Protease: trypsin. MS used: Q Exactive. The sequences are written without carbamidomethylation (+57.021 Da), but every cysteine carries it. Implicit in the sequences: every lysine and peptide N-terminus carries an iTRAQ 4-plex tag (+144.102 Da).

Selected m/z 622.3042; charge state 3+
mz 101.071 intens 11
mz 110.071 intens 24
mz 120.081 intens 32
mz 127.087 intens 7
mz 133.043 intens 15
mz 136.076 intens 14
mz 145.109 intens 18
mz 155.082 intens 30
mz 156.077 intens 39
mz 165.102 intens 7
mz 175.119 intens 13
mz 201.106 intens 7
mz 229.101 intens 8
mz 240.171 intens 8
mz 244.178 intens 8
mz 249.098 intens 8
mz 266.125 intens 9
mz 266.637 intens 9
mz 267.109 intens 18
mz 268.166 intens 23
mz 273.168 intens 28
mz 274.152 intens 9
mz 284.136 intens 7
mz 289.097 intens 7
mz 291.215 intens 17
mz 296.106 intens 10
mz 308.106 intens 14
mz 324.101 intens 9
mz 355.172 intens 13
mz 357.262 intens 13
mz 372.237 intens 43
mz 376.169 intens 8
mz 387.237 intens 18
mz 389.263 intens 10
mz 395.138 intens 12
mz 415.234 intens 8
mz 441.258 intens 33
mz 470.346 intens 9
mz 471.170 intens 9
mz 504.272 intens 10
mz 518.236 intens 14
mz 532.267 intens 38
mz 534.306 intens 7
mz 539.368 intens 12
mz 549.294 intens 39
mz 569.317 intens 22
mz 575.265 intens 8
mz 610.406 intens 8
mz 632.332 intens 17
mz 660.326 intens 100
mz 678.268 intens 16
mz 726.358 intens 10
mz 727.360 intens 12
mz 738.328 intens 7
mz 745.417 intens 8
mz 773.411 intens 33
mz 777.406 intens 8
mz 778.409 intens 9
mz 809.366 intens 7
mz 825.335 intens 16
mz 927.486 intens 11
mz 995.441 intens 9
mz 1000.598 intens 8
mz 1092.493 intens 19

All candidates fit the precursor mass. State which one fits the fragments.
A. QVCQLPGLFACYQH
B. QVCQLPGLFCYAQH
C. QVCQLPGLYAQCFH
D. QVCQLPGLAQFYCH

B: QVCQLPGLFCYAQH.

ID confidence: 99%
Peak identities: 101.071 is imm(Q) | 110.071 is imm(H) | 120.081 is imm(F) | 127.087 is int(PG-CO) | 133.043 is imm(C(cam)) | 136.076 is imm(Y) | 145.109 is intact tag | 155.082 is int(PG) | 156.077 is y1+ | 266.125 is y2-H2O+ | 267.109 is y2-NH3+ | 268.166 is int(LPG) | 273.168 is b1+ | 284.136 is y2+ | 289.097 is int(CQ) | 296.106 is int(CY-CO) | 308.106 is int(FC) | 324.101 is int(CY) | 355.172 is y3+ | 372.237 is b2+ | 395.138 is int(CYA) | 415.234 is int(PGLF) | 471.170 is int(FCY) | 504.272 is a3+ | 518.236 is y4+ | 532.267 is b3+ | 575.265 is int(PGLFC) | 632.332 is a4+ | 660.326 is b4+ | 678.268 is y5+ | 738.328 is int(PGLFCY) | 745.417 is a5+ | 773.411 is b5+ | 825.335 is y6+ | 927.486 is b7+ | 995.441 is y8+ | 1092.493 is y9+